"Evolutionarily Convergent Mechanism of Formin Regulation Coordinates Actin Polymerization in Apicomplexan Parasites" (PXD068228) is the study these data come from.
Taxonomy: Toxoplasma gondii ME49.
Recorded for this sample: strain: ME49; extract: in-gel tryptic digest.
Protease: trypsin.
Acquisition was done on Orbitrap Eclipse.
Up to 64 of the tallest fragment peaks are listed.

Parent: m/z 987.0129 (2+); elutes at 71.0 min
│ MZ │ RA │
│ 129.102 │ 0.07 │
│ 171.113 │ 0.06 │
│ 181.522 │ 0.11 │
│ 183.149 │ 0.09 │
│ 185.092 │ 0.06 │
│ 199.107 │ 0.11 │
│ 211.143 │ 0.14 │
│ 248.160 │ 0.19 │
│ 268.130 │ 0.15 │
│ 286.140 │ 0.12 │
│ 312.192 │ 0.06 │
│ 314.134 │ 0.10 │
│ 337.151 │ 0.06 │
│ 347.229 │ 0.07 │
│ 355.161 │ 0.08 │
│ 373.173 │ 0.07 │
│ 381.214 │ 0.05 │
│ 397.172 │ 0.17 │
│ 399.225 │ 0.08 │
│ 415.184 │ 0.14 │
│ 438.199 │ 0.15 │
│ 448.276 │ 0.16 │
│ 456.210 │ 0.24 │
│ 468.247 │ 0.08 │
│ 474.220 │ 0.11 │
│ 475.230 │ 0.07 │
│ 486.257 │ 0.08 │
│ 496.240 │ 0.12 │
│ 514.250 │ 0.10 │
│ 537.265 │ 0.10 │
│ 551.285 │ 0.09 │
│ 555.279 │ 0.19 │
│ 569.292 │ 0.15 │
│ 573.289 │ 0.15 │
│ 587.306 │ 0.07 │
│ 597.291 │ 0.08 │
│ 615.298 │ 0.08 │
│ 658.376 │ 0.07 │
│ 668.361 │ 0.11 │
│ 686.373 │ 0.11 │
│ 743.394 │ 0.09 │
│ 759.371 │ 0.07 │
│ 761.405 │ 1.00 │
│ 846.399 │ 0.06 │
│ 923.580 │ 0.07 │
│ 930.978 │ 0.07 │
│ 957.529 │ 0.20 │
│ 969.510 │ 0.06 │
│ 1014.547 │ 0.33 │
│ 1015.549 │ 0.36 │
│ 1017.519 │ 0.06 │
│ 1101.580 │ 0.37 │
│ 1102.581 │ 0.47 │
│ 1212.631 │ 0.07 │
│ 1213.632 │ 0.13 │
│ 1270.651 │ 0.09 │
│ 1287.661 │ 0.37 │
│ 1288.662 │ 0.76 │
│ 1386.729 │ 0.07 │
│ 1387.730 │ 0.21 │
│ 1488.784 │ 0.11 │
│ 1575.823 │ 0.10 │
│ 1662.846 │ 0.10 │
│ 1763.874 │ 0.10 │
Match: IPTSSTVWSGPVPSETVTK 0.99
Chemical formula: C88H141N21O30
Theoretical neutral mass: 1972.0153 Da
Cleavages seen: 13 of 18
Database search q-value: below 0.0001
Source protein: Uncharacterized protein (TGME49_230850, A0A125YFA7)
Protein's organism: Toxoplasma gondii
Matched peaks: y2 (248.160), y3 (347.229), y4 (448.276), y7 (761.405), y9 (957.529), y10 (1014.547), y11 (1101.580), y12 (1287.661), y13 (1386.729), b2 (211.143), b3 (312.192), b4 (399.225), b5 (486.257), b6 (587.306), b7 (686.373), b12 (1212.631), y1-H2O (129.102), y7-H2O (743.394), b4-H2O (381.214), b5-H2O (468.247), b6-H2O (569.292), b7-H2O (668.361), a2 (183.149), a7 (658.376), int. PT-CO (171.113), int. PS (185.092), int. PT (199.107), int. PTS-H2O (268.130), int. PTS (286.140), int. PSE (314.134), int. PTSS (373.173), int. PSET (415.184), int. PTSST (474.220), int. PSETV (514.250), int. PTSSTV (573.289), int. PSETVT (615.298), y10 iso1 (1015.549), y11 iso1 (1102.581)